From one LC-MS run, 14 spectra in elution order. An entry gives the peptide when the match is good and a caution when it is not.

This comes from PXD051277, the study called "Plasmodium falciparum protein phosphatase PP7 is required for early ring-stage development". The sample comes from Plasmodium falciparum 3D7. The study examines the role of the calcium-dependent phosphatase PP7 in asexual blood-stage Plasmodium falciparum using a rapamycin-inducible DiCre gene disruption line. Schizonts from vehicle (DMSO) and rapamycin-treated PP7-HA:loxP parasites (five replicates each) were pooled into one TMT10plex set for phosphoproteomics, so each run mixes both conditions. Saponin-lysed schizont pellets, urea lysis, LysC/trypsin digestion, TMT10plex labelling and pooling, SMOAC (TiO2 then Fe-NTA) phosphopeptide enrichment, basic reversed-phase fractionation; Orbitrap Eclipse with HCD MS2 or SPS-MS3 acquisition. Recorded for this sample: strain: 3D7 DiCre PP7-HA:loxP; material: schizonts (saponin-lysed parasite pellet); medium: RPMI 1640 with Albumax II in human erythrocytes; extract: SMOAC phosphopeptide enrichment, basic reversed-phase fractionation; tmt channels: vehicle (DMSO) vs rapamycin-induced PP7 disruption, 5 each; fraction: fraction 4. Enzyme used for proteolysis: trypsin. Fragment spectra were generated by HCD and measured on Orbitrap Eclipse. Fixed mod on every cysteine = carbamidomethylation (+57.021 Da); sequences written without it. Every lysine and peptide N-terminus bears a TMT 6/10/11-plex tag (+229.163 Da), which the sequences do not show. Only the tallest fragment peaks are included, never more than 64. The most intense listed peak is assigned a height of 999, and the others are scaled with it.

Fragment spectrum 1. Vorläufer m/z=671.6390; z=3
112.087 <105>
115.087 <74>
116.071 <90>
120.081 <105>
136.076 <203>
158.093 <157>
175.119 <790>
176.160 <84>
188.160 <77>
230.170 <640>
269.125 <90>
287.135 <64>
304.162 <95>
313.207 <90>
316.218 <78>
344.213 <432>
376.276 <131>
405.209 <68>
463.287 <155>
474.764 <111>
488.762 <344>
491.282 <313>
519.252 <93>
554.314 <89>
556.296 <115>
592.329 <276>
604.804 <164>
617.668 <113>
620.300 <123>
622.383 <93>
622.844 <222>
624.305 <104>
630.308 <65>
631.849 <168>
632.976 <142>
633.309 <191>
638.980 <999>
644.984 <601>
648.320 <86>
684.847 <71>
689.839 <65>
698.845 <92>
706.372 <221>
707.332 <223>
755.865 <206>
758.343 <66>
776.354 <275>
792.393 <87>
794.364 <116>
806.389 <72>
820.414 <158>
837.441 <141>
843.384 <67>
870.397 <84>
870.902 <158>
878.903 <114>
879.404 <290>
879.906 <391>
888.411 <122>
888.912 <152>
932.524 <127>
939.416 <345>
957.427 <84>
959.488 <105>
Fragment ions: 175.119 -> y1, 304.162 -> y2, 405.209 -> y3, 519.252 -> y4, 620.300 -> y5, 707.332 -> y6, 344.213 -> b1, 491.282 -> b2, 592.329 -> b3, 706.372 -> b4, 820.414 -> b5, 488.762 -> b6^2+, 158.093 -> y1-NH3, 287.135 -> y2-NH3, 776.354 -> y7-H3PO4, 939.416 -> y8-H3PO4, 959.488 -> b6-NH3, 604.804 -> b8-H3PO4^2+, 648.320 -> b9-H3PO4^2+, 698.845 -> b10-H3PO4^2+, 755.865 -> b11-H3PO4^2+, 806.389 -> b12-H3PO4^2+, 316.218 -> a1, 463.287 -> a2, 638.980 -> precursor-H3PO4^3+, 112.087 -> imm(R-NH3), 120.081 -> imm(F), 136.076 -> imm(Y), 230.170 -> tag ion
Potential peptides: {"NFTNNRYS[Phospho]STNTER": "very strong, 98%"}
Monoisotopic mass: 2011.8952 Da

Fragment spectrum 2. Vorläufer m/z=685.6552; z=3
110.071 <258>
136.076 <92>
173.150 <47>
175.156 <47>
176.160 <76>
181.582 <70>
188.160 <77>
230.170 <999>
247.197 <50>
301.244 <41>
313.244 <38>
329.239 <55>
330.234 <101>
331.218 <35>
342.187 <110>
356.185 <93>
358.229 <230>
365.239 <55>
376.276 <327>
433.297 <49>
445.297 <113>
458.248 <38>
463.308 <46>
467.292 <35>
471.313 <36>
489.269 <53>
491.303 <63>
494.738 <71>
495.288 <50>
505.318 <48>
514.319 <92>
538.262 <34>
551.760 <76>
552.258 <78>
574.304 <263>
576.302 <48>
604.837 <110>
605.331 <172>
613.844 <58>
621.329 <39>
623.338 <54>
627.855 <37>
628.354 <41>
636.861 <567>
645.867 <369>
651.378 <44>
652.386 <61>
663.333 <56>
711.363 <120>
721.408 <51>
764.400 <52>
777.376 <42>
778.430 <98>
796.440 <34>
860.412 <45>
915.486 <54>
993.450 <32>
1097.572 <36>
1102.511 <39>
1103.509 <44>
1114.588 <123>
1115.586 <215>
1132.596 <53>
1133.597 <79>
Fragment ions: 376.276 -> y1, 331.218 -> b1, 574.304 -> b3, 711.363 -> b4, 356.185 -> b4^2+, 494.738 -> b6^2+, 1102.511 -> b7, 551.760 -> b7^2+, 445.297 -> y2-H3PO4, 605.331 -> y3-H3PO4, 110.071 -> imm(H), 136.076 -> imm(Y), 230.170 -> tag ion, 552.258 -> b7^2+ 13C, 1103.509 -> b7 13C
Potential peptides: {"TQDHYNNIHCS[Phospho]K": "very strong, 98%"}
Monoisotopic mass: 2053.9447 Da

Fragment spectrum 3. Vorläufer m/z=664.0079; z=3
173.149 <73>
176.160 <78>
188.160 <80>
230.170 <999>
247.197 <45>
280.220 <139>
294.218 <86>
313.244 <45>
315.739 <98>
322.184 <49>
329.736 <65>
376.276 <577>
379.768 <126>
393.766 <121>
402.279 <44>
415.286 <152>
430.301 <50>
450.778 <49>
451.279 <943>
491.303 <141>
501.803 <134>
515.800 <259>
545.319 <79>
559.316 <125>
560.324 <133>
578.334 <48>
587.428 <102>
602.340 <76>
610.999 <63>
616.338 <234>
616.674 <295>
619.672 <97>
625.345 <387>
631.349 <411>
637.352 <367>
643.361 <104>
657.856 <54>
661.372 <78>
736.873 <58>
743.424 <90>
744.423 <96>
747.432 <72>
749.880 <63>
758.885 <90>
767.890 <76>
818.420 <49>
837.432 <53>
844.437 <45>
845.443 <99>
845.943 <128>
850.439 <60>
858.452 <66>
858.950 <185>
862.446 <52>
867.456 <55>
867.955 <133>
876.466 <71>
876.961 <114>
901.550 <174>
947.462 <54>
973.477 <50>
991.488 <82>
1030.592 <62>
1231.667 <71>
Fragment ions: 376.276 -> y1, 491.303 -> y2, 578.334 -> y3, 587.428 -> b1, 294.218 -> b1^2+, 329.736 -> b2^2+, 393.766 -> b3^2+, 901.550 -> b4, 451.279 -> b4^2+, 1030.592 -> b5, 515.800 -> b5^2+, 559.316 -> b6^2+, 1231.667 -> b7, 616.338 -> b7^2+, 560.324 -> y3-H2O, 661.372 -> y4-H3PO4, 862.446 -> y6-H3PO4, 991.488 -> y7-H3PO4, 657.856 -> b8-H3PO4^2+, 758.885 -> b10-H3PO4^2+, 631.349 -> precursor-H3PO4^3+, 230.170 -> tag ion
Potential peptides: {"KAQDESNT[Phospho]SDK": "strong, 85%", "KAQDESNTS[Phospho]DK": "very weak, 10%"}
Monoisotopic mass: 1989.0025 Da

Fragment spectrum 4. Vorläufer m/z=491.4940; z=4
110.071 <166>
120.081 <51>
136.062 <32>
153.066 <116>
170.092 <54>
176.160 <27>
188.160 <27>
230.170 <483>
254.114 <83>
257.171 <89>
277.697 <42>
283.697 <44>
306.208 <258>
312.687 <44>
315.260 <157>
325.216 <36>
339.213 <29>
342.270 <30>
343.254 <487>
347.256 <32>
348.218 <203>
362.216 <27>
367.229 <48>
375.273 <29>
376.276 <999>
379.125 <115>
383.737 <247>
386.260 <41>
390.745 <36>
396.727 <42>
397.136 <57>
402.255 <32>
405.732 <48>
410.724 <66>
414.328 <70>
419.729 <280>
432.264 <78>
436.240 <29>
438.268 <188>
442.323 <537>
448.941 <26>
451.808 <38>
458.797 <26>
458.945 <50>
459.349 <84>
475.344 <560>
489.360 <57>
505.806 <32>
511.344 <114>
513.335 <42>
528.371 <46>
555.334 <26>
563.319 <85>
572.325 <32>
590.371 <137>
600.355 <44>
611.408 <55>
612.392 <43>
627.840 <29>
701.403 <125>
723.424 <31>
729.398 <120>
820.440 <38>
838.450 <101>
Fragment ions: 376.276 -> y1, 513.335 -> y2, 257.171 -> y2^2+, 343.254 -> b1, 312.687 -> y3-H2O^2+, 315.260 -> a1, 110.071 -> imm(H), 230.170 -> tag ion
Potential peptides: {"LKGS[Phospho]S[Phospho]DDEHK": "strong, 90%"}
Monoisotopic mass: 1961.9469 Da

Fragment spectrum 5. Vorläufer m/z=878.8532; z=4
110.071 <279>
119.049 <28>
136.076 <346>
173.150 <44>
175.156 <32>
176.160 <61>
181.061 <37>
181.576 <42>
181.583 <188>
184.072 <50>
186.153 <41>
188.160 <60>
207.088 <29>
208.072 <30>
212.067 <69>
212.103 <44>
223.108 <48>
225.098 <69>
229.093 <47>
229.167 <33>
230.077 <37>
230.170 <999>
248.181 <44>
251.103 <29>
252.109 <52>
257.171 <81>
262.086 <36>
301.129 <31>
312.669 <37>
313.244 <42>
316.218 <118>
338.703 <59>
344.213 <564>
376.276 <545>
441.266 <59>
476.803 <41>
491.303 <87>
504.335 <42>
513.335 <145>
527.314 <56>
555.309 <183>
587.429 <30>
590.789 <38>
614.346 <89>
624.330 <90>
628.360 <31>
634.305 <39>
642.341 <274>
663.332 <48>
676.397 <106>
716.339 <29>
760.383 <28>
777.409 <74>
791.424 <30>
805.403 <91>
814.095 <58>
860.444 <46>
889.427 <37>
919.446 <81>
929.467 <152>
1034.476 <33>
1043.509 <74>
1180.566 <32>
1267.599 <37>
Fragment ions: 376.276 -> y1, 513.335 -> y2, 257.171 -> y2^2+, 676.397 -> y3, 338.703 -> y3^2+, 791.424 -> y4, 344.213 -> b1, 441.266 -> b2, 555.309 -> b3, 642.341 -> b4, 805.403 -> b5, 919.446 -> b6, 860.444 -> y5-H3PO4, 624.330 -> b4-H2O, 316.218 -> a1, 527.314 -> a3, 614.346 -> a4, 777.409 -> a5, 207.088 -> int. SH-H2O, 212.103 -> int. PN, 223.108 -> int. SY-CO, 225.098 -> int. SH, 229.093 -> int. NN, 251.103 -> int. SY, 252.109 -> int. HN, 262.086 -> int. NM[Oxidation], 301.129 -> int. YH, 110.071 -> imm(H), 136.076 -> imm(Y), 230.170 -> tag ion
Potential peptides: {"NPNSYNNNNNM[Oxidation]NSYYSHNS[Phospho]S[Phospho]DYHK": "very weak, 20%", "NPNSYNNNNNM[Oxidation]NSYYS[Phospho]HNSS[Phospho]DYHK": "very weak, 10%", "NPNSYNNNNNM[Oxidation]NSYY[Phospho]SHNSS[Phospho]DYHK": "very weak, 10%", "NPNSYNNNNNM[Oxidation]NSY[Phospho]YSHNSS[Phospho]DYHK": "very weak, 10%"}

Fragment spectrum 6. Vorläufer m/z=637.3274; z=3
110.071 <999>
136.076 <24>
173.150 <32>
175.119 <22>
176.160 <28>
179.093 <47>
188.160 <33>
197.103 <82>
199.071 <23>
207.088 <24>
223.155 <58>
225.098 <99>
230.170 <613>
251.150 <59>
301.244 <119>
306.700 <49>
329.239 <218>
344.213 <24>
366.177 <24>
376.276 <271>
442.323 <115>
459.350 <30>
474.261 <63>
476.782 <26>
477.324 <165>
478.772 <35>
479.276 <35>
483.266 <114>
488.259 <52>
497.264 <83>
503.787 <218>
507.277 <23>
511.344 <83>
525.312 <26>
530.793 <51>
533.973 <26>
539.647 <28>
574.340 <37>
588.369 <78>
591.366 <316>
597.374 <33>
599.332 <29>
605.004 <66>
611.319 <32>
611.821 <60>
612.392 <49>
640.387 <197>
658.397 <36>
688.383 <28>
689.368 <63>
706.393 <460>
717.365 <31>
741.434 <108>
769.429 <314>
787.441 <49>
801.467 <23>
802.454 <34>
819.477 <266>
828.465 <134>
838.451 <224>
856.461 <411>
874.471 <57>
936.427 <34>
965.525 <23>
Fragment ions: 376.276 -> y1, 477.324 -> y2, 591.366 -> y3, 706.393 -> y4, 819.477 -> y5, 478.772 -> y6^2+, 329.239 -> b1, 442.323 -> b2, 574.340 -> y3-NH3, 688.383 -> y4-H2O, 689.368 -> y4-NH3, 801.467 -> y5-H2O, 802.454 -> y5-NH3, 511.344 -> b3-H3PO4, 640.387 -> b4-H3PO4, 769.429 -> b5-H3PO4, 856.461 -> b6-H3PO4, 936.427 -> b6-H2O, 497.264 -> b7-H3PO4^2+, 611.319 -> b9-H3PO4^2+, 301.244 -> a1, 197.103 -> int. SH-CO, 207.088 -> int. SH-H2O, 223.155 -> int. HL-CO, 225.098 -> int. SH, 251.150 -> int. HL, 366.177 -> int. HLD, 110.071 -> imm(H), 230.170 -> tag ion, 479.276 -> y6^2+ 13C
Potential peptides: {"VIS[Phospho]EESHLDNTK": "moderate, 75%", "VISEES[Phospho]HLDNTK": "very weak, 20%"}

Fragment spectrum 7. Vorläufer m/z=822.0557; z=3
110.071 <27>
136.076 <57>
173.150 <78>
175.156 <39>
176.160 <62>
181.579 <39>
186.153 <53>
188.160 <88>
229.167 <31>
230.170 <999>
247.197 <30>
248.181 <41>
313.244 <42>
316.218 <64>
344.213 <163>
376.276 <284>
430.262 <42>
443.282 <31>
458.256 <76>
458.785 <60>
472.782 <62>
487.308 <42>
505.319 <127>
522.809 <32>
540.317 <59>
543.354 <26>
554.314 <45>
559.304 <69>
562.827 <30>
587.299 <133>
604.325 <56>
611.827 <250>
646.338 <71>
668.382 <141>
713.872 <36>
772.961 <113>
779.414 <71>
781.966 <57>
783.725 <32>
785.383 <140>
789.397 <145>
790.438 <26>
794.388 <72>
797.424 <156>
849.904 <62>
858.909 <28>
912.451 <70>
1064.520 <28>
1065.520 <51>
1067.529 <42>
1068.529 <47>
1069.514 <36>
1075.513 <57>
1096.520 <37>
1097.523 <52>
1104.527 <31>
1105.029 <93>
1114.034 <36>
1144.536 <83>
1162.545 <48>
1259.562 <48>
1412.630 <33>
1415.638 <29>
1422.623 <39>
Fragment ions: 376.276 -> y1, 505.319 -> y2, 668.382 -> y3, 797.424 -> y4, 912.451 -> y5, 1075.513 -> y6, 344.213 -> b1, 458.256 -> b2, 587.299 -> b3, 472.782 -> b4^2+, 554.314 -> b5^2+, 611.827 -> b6^2+, 487.308 -> y2-H2O, 779.414 -> y4-H2O, 1144.536 -> y7-H3PO4, 1259.562 -> y8-H3PO4, 1422.623 -> y9-H3PO4, 646.338 -> b7-H3PO4^2+, 785.383 -> b9-H3PO4^2+, 849.904 -> b10-H3PO4^2+, 316.218 -> a1, 430.262 -> a2, 559.304 -> a3, 789.397 -> precursor-H3PO4^3+, 136.076 -> imm(Y), 230.170 -> tag ion
Potential peptides: {"NNEKYDS[Phospho]YDEYEK": "very strong, 99%"}
Monoisotopic mass: 2463.1452 Da

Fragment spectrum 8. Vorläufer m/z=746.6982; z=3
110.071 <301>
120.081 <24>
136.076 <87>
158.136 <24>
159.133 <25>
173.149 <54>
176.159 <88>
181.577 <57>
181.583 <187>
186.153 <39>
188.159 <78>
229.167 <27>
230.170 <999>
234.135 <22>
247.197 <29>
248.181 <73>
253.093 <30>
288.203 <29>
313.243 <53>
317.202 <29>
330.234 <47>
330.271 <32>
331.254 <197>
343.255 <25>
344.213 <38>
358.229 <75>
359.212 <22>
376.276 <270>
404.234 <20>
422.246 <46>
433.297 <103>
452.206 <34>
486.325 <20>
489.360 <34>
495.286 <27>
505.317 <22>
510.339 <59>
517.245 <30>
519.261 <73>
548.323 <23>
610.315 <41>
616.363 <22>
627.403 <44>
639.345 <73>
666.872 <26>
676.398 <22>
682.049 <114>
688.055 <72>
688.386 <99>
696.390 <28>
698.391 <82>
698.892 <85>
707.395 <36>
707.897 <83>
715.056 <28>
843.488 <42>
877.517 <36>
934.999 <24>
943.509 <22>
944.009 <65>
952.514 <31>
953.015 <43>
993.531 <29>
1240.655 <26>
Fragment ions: 376.276 -> y1, 433.297 -> y2, 548.323 -> y3, 358.229 -> b1, 495.286 -> b2, 610.315 -> b3, 330.234 -> a1, 110.071 -> imm(H), 120.081 -> imm(F), 230.170 -> tag ion
Potential peptides: {"QHDT[Phospho]FS[Phospho]DKLDGK": "very strong, 98%"}
Monoisotopic mass: 2237.0739 Da

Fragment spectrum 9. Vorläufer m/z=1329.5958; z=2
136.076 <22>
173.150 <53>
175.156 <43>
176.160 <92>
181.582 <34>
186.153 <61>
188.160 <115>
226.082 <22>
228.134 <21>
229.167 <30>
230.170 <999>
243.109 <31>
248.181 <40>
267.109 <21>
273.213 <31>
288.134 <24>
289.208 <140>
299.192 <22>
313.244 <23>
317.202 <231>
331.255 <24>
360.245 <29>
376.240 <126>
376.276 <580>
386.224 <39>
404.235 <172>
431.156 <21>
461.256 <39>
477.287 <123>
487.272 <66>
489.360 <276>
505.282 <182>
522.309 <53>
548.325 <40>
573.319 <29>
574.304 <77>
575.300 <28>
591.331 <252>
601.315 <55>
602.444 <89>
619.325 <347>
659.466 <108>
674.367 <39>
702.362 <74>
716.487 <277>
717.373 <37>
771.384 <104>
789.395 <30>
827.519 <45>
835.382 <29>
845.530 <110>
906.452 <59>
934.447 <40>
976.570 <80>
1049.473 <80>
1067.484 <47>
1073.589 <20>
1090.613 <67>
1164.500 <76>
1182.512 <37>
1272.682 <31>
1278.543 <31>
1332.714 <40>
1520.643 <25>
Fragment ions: 376.276 -> y1, 489.360 -> y2, 602.444 -> y3, 659.466 -> y4, 716.487 -> y5, 845.530 -> y6, 976.570 -> y7, 1090.613 -> y8, 1332.714 -> y10, 317.202 -> b1, 404.235 -> b2, 505.282 -> b3, 619.325 -> b4, 827.519 -> y6-H2O, 1073.589 -> y8-NH3, 386.224 -> b2-H2O, 487.272 -> b3-H2O, 601.315 -> b4-H2O, 702.362 -> b5-CH4SO, 835.382 -> b6-H3PO4, 289.208 -> a1, 376.240 -> a2, 477.287 -> a3, 591.331 -> a4, 228.134 -> int. GGL, 243.109 -> int. NQ, 136.076 -> imm(Y), 230.170 -> tag ion
Potential peptides: {"SSTNM[Oxidation]S[Phospho]YDDNQNMEGGLLK": "moderate, 70%", "SSTNM[Oxidation]SY[Phospho]DDNQNMEGGLLK": "very weak, 30%"}

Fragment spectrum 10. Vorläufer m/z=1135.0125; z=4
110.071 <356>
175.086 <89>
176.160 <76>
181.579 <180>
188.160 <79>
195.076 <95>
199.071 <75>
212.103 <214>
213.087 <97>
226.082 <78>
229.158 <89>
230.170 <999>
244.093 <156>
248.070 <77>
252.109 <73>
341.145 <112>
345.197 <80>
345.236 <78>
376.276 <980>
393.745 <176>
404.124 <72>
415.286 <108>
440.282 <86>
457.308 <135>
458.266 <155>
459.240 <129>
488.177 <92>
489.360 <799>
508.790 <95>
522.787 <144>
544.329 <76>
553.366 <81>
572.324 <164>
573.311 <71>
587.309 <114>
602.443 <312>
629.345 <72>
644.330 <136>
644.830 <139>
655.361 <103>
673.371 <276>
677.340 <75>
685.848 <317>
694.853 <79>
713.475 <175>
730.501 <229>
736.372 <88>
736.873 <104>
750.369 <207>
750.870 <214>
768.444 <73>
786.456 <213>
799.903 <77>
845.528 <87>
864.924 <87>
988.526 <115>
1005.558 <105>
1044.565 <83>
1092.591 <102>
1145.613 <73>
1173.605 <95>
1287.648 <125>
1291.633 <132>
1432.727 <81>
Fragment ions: 376.276 -> y1, 489.360 -> y2, 602.443 -> y3, 730.501 -> y4, 845.528 -> y5, 1005.558 -> y6, 1092.591 -> y7, 1432.727 -> y10, 457.308 -> b2, 229.158 -> b2^2+, 713.475 -> y4-NH3, 988.526 -> y6-NH3, 440.282 -> b2-NH3, 553.366 -> b3-NH3, 393.745 -> b5-H3PO4^2+, 458.266 -> b6-H3PO4^2+, 1044.565 -> b7-H3PO4, 522.787 -> b7-H3PO4^2+, 1173.605 -> b8-H3PO4, 587.309 -> b8-H3PO4^2+, 1287.648 -> b9-H3PO4, 644.330 -> b9-H3PO4^2+, 694.853 -> b10-H3PO4^2+, 212.103 -> int. NP, 226.082 -> int. EN-H2O, 244.093 -> int. EN, 248.070 -> int. SC, 252.109 -> int. NH, 341.145 -> int. PNE, 404.124 -> int. CDQ, 110.071 -> imm(H), 230.170 -> tag ion, 644.830 -> b9-H3PO4^2+ 13C
Potential peptides: {"ARIFS[Phospho]EEENTEVES[Phospho]AENNHTNSLNPNESCDQIIK": "weak, 40%", "ARIFS[Phospho]EEENTEVESAENNHTNS[Phospho]LNPNESCDQIIK": "very weak, 30%", "ARIFS[Phospho]EEENTEVESAENNHT[Phospho]NSLNPNESCDQIIK": "very weak, 20%"}

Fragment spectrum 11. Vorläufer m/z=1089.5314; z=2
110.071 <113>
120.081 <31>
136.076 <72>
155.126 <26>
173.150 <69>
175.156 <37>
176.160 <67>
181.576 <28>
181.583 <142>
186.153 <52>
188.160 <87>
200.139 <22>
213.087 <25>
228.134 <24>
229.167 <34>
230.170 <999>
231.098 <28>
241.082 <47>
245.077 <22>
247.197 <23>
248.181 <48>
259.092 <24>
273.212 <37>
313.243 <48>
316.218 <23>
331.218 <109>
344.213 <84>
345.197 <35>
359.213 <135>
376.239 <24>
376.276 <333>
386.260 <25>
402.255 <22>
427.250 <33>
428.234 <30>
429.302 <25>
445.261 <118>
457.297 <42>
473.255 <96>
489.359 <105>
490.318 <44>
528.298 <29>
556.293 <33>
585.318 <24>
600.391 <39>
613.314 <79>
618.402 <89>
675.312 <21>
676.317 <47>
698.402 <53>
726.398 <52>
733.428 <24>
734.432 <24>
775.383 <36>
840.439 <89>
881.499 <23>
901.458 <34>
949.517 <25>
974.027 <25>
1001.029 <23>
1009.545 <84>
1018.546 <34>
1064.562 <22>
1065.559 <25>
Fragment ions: 376.276 -> y1, 489.359 -> y2, 618.402 -> y3, 733.428 -> y4, 359.213 -> b1, 473.255 -> b2, 600.391 -> y3-H2O, 949.517 -> y6-H3PO4, 556.293 -> b3-CH4SO, 613.314 -> b4-CH4SO, 726.398 -> b5-CH4SO, 840.439 -> b6-CH4SO, 331.218 -> a1, 445.261 -> a2, 120.081 -> imm(F), 230.170 -> tag ion
Potential peptides: {"ENM[Oxidation]GININS[Phospho]FDELK": "very strong, 99%"}
Monoisotopic mass: 2177.0481 Da

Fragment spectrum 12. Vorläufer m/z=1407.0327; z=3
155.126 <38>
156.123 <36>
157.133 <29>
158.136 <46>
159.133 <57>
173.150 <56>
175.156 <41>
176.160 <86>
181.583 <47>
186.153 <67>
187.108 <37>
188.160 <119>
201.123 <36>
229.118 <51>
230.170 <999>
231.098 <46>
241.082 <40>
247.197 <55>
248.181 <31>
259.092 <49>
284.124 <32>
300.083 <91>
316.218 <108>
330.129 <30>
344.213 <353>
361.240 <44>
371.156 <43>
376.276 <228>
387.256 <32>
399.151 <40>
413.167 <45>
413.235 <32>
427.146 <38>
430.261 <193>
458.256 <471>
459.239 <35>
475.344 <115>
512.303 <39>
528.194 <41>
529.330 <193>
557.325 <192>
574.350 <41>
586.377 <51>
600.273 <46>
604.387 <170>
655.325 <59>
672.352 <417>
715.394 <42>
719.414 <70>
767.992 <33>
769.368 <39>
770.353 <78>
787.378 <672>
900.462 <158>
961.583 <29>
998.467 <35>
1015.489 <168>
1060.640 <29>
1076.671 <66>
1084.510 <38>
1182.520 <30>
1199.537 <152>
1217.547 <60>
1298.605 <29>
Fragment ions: 376.276 -> y1, 475.344 -> y2, 604.387 -> y3, 719.414 -> y4, 1076.671 -> y5, 767.992 -> y7^2+, 344.213 -> b1, 458.256 -> b2, 557.325 -> b3, 672.352 -> b4, 787.378 -> b5, 900.462 -> b6, 1015.489 -> b7, 586.377 -> y3-H2O, 655.325 -> b4-NH3, 769.368 -> b5-H2O, 770.353 -> b5-NH3, 998.467 -> b7-NH3, 1084.510 -> b8-H3PO4, 1199.537 -> b9-H3PO4, 1298.605 -> b10-H3PO4, 316.218 -> a1, 430.261 -> a2, 529.330 -> a3, 201.123 -> int. VT, 229.118 -> int. DL, 231.098 -> int. TE, 241.082 -> int. EE-H2O, 259.092 -> int. EE, 330.129 -> int. VDD, 230.170 -> tag ion
Potential peptides: {"NNVDDLDS[Phospho]DVEEADVTEESAVETKKDEVK": "strong, 85%", "NNVDDLDSDVEEADVTEES[Phospho]AVETKKDEVK": "very weak, 10%"}
Monoisotopic mass: 4218.0764 Da

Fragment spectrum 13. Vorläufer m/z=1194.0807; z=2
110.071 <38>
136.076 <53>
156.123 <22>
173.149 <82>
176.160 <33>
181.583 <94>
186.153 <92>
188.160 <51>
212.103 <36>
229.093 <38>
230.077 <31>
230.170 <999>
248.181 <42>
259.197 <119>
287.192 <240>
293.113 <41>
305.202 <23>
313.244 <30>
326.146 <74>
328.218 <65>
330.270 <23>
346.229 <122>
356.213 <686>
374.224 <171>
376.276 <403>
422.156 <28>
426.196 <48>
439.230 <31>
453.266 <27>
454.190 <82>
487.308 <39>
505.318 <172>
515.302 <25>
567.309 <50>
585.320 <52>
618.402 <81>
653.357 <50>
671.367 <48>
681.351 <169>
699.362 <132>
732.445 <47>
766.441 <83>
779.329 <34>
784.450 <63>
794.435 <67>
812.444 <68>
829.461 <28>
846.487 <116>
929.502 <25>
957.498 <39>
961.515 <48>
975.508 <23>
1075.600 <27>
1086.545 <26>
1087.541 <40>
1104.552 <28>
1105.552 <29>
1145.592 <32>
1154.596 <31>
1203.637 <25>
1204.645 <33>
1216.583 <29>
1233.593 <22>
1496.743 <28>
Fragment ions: 376.276 -> y1, 505.318 -> y2, 618.402 -> y3, 732.445 -> y4, 846.487 -> y5, 961.515 -> y6, 1203.637 -> y8, 287.192 -> b1, 454.190 -> b2, 779.329 -> b5, 487.308 -> y2-H2O, 829.461 -> y5-NH3, 356.213 -> b2-H3PO4, 453.266 -> b3-H3PO4, 567.309 -> b4-H3PO4, 681.351 -> b5-H3PO4, 794.435 -> b6-H3PO4, 957.498 -> b7-H3PO4, 1086.545 -> b8-H3PO4, 259.197 -> a1, 426.196 -> a2, 212.103 -> int. PN, 229.093 -> int. NN, 230.077 -> int. DN, 293.113 -> int. YE, 326.146 -> int. PNN, 422.156 -> int. YEE, 439.230 -> int. PNNI, 136.076 -> imm(Y), 230.170 -> tag ion, 1204.645 -> y8 13C
Potential peptides: {"GS[Phospho]PNNIYEELDNNLEK": "very strong, 99%"}
Monoisotopic mass: 2386.1459 Da

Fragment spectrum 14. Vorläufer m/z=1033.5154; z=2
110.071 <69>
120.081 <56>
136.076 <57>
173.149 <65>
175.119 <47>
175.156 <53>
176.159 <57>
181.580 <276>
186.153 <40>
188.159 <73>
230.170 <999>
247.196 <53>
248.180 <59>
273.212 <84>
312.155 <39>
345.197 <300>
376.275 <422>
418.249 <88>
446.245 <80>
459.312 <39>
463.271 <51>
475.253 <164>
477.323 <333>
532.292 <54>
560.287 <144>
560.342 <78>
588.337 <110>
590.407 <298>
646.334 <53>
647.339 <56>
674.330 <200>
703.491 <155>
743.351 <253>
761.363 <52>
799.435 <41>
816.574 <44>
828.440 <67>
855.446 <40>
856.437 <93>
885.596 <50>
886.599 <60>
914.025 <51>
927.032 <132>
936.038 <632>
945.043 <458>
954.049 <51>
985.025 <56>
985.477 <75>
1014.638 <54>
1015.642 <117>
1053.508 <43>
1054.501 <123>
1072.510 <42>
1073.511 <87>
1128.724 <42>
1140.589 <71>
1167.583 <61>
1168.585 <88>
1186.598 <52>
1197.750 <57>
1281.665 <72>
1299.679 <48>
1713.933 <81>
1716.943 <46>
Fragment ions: 376.275 -> y1, 477.323 -> y2, 590.407 -> y3, 703.491 -> y4, 816.574 -> y5, 345.197 -> b1, 446.245 -> b2, 560.287 -> b3, 674.330 -> b4, 459.312 -> y2-H2O, 885.596 -> y6-H3PO4, 1014.638 -> y7-H3PO4, 743.351 -> b5-H3PO4, 856.437 -> b6-H3PO4, 985.477 -> b7-H3PO4, 418.249 -> a2, 532.292 -> a3, 646.334 -> a4, 230.170 -> tag ion
Potential peptides: {"DTNNS[Phospho]IES[Phospho]IILTK": "very strong, 99%"}
Monoisotopic mass: 2065.0151 Da